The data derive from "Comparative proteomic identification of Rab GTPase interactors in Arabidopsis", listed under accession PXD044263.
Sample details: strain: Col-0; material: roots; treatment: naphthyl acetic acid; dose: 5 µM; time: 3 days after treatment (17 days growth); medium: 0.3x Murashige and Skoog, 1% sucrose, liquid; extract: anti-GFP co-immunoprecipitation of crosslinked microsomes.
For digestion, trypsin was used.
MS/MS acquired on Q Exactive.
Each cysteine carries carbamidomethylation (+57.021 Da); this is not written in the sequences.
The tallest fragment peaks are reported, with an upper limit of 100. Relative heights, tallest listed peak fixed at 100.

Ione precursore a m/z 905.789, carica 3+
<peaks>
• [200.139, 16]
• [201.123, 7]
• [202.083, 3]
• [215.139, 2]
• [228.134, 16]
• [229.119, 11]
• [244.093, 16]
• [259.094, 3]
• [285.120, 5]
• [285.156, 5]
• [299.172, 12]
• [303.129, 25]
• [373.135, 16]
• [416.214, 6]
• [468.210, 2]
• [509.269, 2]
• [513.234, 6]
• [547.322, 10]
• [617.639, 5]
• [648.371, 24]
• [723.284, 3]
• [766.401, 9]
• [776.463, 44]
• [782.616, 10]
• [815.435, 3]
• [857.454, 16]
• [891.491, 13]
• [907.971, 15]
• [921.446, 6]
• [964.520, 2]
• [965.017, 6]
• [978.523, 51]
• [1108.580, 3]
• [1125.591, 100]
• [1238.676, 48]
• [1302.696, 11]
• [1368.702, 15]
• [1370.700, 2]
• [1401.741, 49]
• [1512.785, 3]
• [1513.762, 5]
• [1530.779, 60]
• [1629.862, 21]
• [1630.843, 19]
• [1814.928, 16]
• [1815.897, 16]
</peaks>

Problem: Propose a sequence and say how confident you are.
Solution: TSNLNEELGQVEYIFSDKTGTLTR [very high]

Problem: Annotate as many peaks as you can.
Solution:
y5 547.322
y6 648.371
y7 776.463
y8 891.491
y9 978.523
y10 1125.591
y11 1238.676
y12 1401.741
y13 1530.779
y14 1629.862
y14++ 815.435
y16 1814.928
y16++ 907.971
y17++ 964.520
b3 303.129
b4 416.214
y13-H2O 1512.785
y13-NH3 1513.762
b3-H2O 285.120
b5-NH3 513.234
int. NL-CO 200.139
int. VE-CO 201.123
int. SN 202.083
int. TL 215.139
int. NL 228.134
int. VE 229.119
int. NE 244.093
int. EE 259.094
int. GQV 285.156
int. LGQ 299.172
int. NEE 373.135